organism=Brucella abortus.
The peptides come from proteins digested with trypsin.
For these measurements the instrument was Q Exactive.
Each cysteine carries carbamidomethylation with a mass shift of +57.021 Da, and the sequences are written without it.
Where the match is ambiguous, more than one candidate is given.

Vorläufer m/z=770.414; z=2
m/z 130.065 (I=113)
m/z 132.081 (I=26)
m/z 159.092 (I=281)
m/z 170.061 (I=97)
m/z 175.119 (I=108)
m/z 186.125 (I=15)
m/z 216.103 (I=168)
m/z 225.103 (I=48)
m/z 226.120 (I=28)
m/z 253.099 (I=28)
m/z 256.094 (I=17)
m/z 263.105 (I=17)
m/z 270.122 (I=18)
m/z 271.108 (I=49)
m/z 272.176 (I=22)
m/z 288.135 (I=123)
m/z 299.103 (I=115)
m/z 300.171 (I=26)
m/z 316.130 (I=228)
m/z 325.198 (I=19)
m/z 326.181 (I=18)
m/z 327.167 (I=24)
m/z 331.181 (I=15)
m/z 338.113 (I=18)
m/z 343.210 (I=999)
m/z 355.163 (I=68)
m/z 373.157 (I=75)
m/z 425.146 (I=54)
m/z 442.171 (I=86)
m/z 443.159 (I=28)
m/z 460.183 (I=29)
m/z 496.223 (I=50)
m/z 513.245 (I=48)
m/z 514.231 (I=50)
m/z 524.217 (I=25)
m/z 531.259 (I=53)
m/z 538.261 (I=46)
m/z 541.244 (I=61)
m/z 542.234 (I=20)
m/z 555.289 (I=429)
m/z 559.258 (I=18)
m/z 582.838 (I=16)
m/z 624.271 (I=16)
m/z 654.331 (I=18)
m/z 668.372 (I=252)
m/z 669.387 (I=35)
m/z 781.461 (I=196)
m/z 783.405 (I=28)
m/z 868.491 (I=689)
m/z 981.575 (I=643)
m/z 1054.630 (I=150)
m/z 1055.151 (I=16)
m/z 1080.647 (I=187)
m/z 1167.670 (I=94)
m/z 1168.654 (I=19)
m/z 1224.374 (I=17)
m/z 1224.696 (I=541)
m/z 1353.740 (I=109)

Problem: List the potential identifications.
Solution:
1. WEGSVISLLPDPAR	0.99

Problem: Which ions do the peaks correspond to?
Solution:
- W immonium, 159.09
- y1, 175.12
- a2, 288.14
- b2, 316.13
- y3-H2O, 325.20
- y3-NH3, 326.18
- y3, 343.21
- b4-H2O, 442.17
- b4, 460.18
- a5, 531.26
- y5-NH3, 538.26
- b5-H2O, 541.24
- y5, 555.29
- b5, 559.26
- b6-H2O, 654.33
- y6, 668.37
- y7, 781.46
- y8, 868.49
- y9, 981.58
- y10, 1080.65
- y11, 1167.67
- y12, 1224.70
- y13, 1353.74

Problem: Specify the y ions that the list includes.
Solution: y1, y3, y5, y6, y7, y8, y9, y10, y11, y12 and y13.

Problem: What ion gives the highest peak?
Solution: m/z 343.210 is identified as y3, representing the last 3 residues (PAR), charge 1+.

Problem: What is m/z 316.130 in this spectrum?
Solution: m/z 316.130: b2, the first 2 residues (WE), charge 1+.

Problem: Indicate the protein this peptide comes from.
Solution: Proline iminopeptidase (pip, Q57F44), residues 202 to 215.